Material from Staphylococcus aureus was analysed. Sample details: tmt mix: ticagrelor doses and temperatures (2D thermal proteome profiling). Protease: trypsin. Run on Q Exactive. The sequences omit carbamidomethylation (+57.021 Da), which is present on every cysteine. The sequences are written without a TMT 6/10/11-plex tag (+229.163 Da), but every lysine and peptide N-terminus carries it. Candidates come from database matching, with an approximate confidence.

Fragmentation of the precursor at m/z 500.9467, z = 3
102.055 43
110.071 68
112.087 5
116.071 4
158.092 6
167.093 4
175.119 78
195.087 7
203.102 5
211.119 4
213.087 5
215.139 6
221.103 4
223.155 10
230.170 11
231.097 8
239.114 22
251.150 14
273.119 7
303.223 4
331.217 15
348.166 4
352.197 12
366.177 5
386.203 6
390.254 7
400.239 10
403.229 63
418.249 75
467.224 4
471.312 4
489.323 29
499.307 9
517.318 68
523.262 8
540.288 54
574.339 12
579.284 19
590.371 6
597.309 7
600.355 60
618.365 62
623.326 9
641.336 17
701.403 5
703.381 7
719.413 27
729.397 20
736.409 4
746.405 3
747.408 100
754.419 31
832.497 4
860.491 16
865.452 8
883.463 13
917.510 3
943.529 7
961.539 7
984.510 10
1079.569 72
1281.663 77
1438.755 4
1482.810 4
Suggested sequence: TSVTELTHLDR
Estimated confidence: 99%
Other possibilities: none found
PTMs: only the fixed ones
Elemental formula: C61[13C]4H110N17[15N]O22
Cleavages seen: 9 of 10
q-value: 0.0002
Peaks accounted for: 747.408 b5, 175.119 y1, 418.249 b2, 517.318 b3, 110.071 immonium H, 403.229 y3, 618.365 b4, 600.355 b4-H2O, 540.288 y4, 102.055 immonium E, 754.419 y6, 489.323 a3, 719.413 a5, 239.114 int TH, 729.397 b5-H2O, 641.336 y5, 860.491 b6, 331.217 b1, 251.150 int HL, 883.463 y7, 352.197 int LTH, 230.170 intact tag, 984.510 y8, 400.239 b2-H2O, 223.155 int HL-CO, 623.326 y5-H2O, 499.307 b3-H2O, 231.097 int TE, 865.452 y7-H2O, 523.262 y4-NH3, 273.119 y2-NH3, 943.529 b7-H2O, 390.254 a2, 961.539 b7, 590.371 a4, 215.139 int LT, 158.092 y1-NH3, 386.203 y3-NH3, 112.087 immonium R-NH3, 213.087 int TE-H2O, 203.102 int TE-CO, 366.177 int HLD, 467.224 int THLD, 832.497 a6, 736.409 y6-H2O, 221.103 int TH-H2O, 211.119 int TH-CO, 303.223 a1